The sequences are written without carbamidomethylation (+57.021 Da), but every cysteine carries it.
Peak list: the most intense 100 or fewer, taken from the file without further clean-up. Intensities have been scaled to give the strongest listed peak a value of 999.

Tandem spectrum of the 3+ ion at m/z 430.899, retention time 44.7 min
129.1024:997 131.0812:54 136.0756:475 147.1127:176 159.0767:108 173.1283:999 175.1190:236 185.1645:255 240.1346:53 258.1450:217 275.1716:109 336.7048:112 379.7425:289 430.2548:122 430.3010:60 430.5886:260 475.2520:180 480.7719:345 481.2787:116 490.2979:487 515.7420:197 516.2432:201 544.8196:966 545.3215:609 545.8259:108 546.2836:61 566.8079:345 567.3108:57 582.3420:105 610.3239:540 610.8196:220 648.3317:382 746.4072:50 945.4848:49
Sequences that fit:
1. ASGRPLYAAEQK [98%]
Calculated mass: 1289.6728 Da; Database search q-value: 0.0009; Source protein: Membrane protein insertase YidC (yidC, P0A140); Protein positions: 147-158; Protein's organism: Pseudomonas putida; Order taken from the database: G3-L6, A9-E10
Peak identities:
129.10 → y1-H2O
610.32 → y11++
136.08 → Imm-Y
566.81 → y10++
258.15 → y2-NH3
475.25 → y4
147.11 → y1
275.17 → y2
159.08 → b2
582.34 → b6
546.28 → y5
567.31 → y10++ iso1
131.08 → a2

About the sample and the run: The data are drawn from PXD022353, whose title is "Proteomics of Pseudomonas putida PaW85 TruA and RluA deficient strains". Species sampled: Pseudomonas putida KT2440. The sample: strain: PaW85 (KT2440 isogenic); material: whole cells; genotype: rluA deletion; medium: M9 glucose + casamino acids; time: mid-log phase. Protease for the digest: trypsin. Acquisition instrument: LTQ Orbitrap XL.